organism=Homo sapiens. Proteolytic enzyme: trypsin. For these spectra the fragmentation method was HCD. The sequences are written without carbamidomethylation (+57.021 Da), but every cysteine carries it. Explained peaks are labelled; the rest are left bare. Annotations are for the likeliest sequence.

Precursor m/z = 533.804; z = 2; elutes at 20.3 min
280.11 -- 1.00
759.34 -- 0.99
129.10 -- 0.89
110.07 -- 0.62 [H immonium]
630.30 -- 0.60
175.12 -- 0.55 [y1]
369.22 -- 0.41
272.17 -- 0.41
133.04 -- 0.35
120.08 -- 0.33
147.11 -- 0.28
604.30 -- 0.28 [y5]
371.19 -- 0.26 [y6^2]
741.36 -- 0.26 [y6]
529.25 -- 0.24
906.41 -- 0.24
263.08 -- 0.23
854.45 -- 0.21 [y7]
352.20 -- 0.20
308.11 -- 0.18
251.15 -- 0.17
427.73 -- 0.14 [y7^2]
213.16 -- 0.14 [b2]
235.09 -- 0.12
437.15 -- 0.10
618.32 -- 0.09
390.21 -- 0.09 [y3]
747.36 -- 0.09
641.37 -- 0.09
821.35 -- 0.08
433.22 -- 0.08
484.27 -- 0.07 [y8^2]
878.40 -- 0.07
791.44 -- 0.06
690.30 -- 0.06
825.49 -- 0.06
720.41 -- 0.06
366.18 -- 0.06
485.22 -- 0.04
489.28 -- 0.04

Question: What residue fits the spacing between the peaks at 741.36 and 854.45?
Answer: They sit 113.09 apart, and that matches leucine or isoleucine (L/I) (residue mass 113.08).

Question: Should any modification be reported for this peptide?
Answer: Negative.

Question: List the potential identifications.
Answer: VILHVDQSR - firm

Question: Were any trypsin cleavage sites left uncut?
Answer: No missed sites.